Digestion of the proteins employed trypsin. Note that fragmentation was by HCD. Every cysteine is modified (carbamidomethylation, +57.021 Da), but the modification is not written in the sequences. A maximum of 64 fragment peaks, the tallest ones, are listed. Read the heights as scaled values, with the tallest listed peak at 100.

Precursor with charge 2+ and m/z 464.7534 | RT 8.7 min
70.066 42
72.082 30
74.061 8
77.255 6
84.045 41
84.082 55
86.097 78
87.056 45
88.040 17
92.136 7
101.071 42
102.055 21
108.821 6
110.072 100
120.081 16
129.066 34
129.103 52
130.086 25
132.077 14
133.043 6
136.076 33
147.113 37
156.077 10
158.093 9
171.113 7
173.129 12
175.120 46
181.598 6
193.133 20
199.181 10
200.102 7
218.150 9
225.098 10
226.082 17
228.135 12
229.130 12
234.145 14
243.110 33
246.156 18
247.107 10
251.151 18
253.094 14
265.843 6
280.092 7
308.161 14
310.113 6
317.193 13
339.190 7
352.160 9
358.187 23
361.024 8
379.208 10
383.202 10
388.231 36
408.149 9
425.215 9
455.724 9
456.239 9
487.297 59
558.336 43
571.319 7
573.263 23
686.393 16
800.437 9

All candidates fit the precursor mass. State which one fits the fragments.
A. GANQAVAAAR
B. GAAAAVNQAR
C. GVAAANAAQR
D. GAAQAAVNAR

GANQAVAAAR, listed as A. Series b and y, matched ions: 10 for A, 5 for B, 2 for C and 5 for D.

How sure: 0.99
Labelled peaks: 72.08 -> Imm-V | 84.05 -> Imm-Q-NH3 | 87.06 -> Imm-N | 101.07 -> a2 | 129.07 -> b2 | 158.09 -> y1-NH3 | 175.12 -> y1 | 225.10 -> b3-H2O | 226.08 -> b3-NH3 | 229.13 -> y2-NH3 | 243.11 -> b3 | 246.16 -> y2 | 317.19 -> y3 | 388.23 -> y4 | 456.24 -> precursor-NH3²⁺ | 487.30 -> y5 | 558.34 -> y6 | 686.39 -> y7 | 800.44 -> y8